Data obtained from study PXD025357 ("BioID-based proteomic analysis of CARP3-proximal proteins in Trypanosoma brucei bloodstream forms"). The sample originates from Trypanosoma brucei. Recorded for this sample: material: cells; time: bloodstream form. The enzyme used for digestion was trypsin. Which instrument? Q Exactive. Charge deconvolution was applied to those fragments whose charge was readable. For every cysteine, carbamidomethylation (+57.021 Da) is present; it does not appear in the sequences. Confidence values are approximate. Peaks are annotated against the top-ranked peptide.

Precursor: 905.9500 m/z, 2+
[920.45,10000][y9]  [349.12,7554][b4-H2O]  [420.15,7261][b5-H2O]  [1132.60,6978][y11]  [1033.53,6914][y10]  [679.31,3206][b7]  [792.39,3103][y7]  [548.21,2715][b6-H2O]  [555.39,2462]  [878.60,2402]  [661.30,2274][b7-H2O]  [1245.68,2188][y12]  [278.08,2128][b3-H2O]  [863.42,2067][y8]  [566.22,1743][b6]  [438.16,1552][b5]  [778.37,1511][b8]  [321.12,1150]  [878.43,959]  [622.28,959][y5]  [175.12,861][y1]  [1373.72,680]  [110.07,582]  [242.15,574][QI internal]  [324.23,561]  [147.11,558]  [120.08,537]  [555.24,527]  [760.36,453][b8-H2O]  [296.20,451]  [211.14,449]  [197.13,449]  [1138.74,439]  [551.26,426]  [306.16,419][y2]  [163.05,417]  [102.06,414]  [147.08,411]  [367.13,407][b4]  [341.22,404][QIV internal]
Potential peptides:
- TGDAAQIVIGAGINMAMR, carrying a sodium ion in place of a proton (+21.982 Da) at an undetermined site | 90%
Observed mass: 1809.885 Da